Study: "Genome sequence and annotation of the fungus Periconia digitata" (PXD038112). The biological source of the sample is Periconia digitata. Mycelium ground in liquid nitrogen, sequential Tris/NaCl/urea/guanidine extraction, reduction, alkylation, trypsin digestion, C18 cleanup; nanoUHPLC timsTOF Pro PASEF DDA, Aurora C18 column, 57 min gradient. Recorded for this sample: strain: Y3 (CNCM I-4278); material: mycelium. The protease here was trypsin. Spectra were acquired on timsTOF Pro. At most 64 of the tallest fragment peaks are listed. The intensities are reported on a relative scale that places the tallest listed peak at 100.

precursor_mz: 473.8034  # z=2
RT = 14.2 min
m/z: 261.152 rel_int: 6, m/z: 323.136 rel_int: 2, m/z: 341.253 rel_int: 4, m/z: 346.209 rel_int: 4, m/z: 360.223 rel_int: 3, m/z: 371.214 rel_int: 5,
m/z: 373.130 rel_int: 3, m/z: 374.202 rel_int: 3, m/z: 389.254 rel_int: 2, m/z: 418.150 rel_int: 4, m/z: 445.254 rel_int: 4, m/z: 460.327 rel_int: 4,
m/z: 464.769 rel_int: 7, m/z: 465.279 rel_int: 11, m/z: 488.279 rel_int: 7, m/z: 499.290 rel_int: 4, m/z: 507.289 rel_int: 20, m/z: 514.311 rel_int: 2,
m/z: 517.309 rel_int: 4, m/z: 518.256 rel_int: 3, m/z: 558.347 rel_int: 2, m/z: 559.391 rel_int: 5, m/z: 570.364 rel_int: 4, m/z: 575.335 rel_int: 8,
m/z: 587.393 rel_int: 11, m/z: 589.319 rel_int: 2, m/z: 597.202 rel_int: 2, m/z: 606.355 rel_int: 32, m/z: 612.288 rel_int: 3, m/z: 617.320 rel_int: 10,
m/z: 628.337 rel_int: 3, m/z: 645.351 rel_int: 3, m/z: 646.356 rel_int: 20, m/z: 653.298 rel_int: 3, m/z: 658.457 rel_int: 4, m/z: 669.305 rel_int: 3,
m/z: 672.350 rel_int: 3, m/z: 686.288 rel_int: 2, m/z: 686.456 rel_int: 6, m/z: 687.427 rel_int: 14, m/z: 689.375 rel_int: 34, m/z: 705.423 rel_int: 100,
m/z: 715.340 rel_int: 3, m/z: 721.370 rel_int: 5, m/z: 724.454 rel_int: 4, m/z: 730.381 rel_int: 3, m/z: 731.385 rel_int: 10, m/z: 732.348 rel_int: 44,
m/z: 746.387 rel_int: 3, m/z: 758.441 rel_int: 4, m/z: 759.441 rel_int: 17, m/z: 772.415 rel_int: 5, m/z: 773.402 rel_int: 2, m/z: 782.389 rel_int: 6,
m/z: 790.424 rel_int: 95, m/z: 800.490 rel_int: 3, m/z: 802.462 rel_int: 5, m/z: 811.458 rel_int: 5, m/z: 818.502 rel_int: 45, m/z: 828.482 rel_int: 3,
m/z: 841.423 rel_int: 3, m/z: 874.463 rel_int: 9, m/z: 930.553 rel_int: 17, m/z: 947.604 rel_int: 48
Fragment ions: 261.152: y(2), 360.223: y(3), 507.289: y(4), 606.355: y(5), 705.423: y(6), 818.502: y(7), 341.253: b(3), 587.393: b(5), 686.456: b(6), 800.490: b(7), 589.319: y(5)-NH3, 570.364: b(5)-NH3, 559.391: a(5), 658.457: a(6), 346.209: internal VVF
ID: KIVVFVNK, 99%
Modifications: none; Chemical formula: C46H79N11O10; Precursor error: -9.4 ppm; Explained intensity: 35%; Bonds covered: 7 of 7; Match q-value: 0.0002; From protein: Elongation factor Tu (PDIGIT_LOCUS14500, A0A9W4UT17); Organism: Periconia digitata; Measured neutral mass: 945.592 Da; Stretches of unproven order: none